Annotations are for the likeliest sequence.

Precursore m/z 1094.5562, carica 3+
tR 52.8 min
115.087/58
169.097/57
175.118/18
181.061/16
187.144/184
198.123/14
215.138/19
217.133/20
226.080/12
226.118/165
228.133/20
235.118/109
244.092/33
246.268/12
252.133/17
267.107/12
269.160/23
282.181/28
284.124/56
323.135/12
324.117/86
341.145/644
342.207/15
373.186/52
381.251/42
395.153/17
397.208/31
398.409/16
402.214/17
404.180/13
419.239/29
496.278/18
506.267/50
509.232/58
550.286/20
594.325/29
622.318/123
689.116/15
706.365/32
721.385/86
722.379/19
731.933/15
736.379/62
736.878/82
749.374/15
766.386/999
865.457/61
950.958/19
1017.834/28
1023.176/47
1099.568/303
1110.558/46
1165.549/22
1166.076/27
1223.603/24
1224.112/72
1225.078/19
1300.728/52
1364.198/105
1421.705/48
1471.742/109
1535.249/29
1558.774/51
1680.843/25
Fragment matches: y1 +R (175.118) | y3 +PF (419.239) | y4 +S (506.267) | y6 +PY (766.386) | y7 +V (865.457) | y9 +PH (1099.568) | y9^2 (550.286) | y12 +PFQ (1471.742) | y12^2 (736.379) | y13 +S (1558.774) | y23^2 (1223.603) | y26^2 +PAI (1364.198) | y27^2 +D (1421.705) | y29^3 +PQ (1023.176) | b2 +TL (215.138) | y3-NH3 (402.214) | y22-NH3^2 (1165.549) | a2 (187.144) | PA internal (169.097) | PQ-CO internal (198.123) | PQ internal (226.118) | VQ internal (228.133) | PH internal (235.118) | QD internal (244.092) | PAI internal (282.181) | DPA internal (284.124) | PQD internal (341.145) | PFQ internal (373.186) | PAIV internal (381.251) | DPAI internal (397.208) | PQDPA internal (509.232) | PQDPAI internal (622.318) | PFQPHV internal (706.365) | y12^2+i (736.878)
Putative IDs:
  TLPQDPAIVQSSLGSASASPFQPHVPYSPFR: 90%
Modified residues: none; Chemical formula: C149H225N39O45; Mass error: -1.5 ppm; Matched intensity: 81%; Backbone bonds with an ion: 12 of 30; Source protein: Protein LSM14 homolog B (LSM14B, Q9BX40); Position in protein: 88-118; Organism: Homo sapiens; Neutral mass: 3280.647 Da; Stretches of unproven order: T1-L2, P3-Q4, P6-I8, V9-A18, P20-Q22, P23-H24, P26-Y27, P29-F30

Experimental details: The sample is from Homo sapiens. How were the ions fragmented? By HCD.